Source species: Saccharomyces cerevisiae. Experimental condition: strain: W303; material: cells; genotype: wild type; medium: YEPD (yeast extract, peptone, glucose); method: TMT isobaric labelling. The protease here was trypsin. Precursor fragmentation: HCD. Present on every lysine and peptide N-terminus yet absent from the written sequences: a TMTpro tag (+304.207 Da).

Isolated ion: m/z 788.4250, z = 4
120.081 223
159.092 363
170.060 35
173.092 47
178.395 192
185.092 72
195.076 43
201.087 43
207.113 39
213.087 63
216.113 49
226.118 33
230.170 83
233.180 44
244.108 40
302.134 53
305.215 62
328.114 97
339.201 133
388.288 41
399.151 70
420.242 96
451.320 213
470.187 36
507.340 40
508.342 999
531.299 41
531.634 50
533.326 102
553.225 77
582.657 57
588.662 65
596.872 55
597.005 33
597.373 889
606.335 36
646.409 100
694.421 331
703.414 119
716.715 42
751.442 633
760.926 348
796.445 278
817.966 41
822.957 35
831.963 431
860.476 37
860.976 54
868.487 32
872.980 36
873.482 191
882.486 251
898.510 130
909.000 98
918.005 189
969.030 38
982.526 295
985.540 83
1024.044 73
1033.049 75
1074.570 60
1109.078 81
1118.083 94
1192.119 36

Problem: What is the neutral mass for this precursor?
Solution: Using (m/z − 1.00728) × 4, the mass is 3149.671 Da.

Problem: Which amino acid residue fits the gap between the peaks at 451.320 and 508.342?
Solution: Gap 57.022: glycine (G), residue mass 57.021.

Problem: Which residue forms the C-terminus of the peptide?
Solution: Lysine [K].

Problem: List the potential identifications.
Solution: {"DLIDKPDDAATAETTSFGWGK": "confident"}

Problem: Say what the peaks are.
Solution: imm. F 120.081; imm. W 159.092; int AT 173.092; int PD-CO 185.092; int AE 201.087; int PD 213.087; int GW-CO 216.113; int GW 244.108; int TAE 302.134; tag ion 305.215; int PDD 328.114; y3-NH3^2+ 339.201; int PDDA 399.151; b1 420.242; y1 451.320; int PDDAA 470.187; y2 508.342; b2 533.326; b5^2+ 597.373; b3 646.409; y3 694.421; b7^2+ 703.414; y4 751.442; b8^2+ 760.926; b9^2+ 796.445; b10-H2O^2+ 822.957; b10^2+ 831.963; b11-H2O^2+ 873.482; b11^2+ 882.486; y5 898.510; b12-H2O^2+ 909.000; b12^2+ 918.005; b13^2+ 982.526; y6 985.540; b14-H2O^2+ 1024.044; b14^2+ 1033.049; b15-H2O^2+ 1074.570; b16-H2O^2+ 1118.083; b17-NH3^2+ 1192.119